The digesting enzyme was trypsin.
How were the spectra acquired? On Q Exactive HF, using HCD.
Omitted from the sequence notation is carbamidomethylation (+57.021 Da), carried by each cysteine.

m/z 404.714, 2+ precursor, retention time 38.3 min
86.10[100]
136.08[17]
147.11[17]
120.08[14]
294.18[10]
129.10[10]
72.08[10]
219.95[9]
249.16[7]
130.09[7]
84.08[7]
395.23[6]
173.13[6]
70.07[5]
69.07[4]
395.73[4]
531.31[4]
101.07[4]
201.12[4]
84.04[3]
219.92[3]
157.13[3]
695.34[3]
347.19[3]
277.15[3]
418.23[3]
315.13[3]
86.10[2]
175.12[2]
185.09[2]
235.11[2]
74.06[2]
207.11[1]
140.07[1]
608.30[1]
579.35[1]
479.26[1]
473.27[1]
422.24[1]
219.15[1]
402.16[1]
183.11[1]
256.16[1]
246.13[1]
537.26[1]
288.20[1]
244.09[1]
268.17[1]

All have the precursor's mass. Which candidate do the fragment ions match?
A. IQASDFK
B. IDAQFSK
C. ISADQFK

C (ISADQFK).

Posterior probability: 90%
Also possible: LSEQGFK - 5%
Ion assignments, assuming the first:
- 84.04: imm(Q-NH3)
- 84.08: imm(K-NH3)
- 86.10: imm(L/I)
- 101.07: imm(Q)
- 120.08: imm(F)
- 129.10: y1-H2O
- 130.09: y1-NH3
- 147.11: y1
- 173.13: a2
- 183.11: b2-H2O
- 201.12: b2
- 244.09: internal DQ
- 277.15: y2-NH3
- 294.18: y2
- 315.13: internal ADQ
- 402.16: internal SADQ
- 422.24: y3
- 608.30: y5
- 695.34: y6